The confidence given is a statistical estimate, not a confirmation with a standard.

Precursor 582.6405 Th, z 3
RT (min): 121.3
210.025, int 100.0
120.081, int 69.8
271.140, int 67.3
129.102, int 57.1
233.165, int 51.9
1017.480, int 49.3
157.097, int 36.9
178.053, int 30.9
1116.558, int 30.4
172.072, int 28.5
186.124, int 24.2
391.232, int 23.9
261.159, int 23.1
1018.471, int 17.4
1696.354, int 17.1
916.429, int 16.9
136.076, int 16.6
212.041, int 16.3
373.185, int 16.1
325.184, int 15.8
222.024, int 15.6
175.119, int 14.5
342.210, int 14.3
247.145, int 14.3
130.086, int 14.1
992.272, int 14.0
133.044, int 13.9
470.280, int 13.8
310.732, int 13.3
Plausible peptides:
* VGNVFIVTC(+57.02)IDHPFK - 0.90
Elemental formula: C81H124N20O21S | Calculated mass: 1744.8971 Da | Intensity explained: 59% | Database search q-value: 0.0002 | Species: Leishmania tarentolae | Order not shown by the fragments: V1-G2, V4-I6, C9-H12, P13-K15
Fragment ions:
210.025, int 100.0 ?
120.081, int 69.8 immonium F
271.140, int 67.3 b3
129.102, int 57.1 a2
233.165, int 51.9 int. FI-CO
1017.480, int 49.3 y8
157.097, int 36.9 b2
178.053, int 30.9 ?
1116.558, int 30.4 y9
172.072, int 28.5 int. GN
186.124, int 24.2 ?
391.232, int 23.9 y3
261.159, int 23.1 int. FI
1018.471, int 17.4 ?
1696.354, int 17.1 ?
916.429, int 16.9 y7
136.076, int 16.6 ?
212.041, int 16.3 ?
373.185, int 16.1 ?
325.184, int 15.8 ?
222.024, int 15.6 ?
175.119, int 14.5 ?
342.210, int 14.3 ?
247.145, int 14.3 int. VF
130.086, int 14.1 y1-NH3
992.272, int 14.0 ?
133.044, int 13.9 immonium C(cam)
470.280, int 13.8 ?
310.732, int 13.3 ?

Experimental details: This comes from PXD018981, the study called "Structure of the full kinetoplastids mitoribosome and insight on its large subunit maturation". Organisms in this study: Leishmania tarentolae and Trypanosoma cruzi cruzi. The peptides result from digestion with trypsin. The experiment used Q Exactive as its mass spectrometer.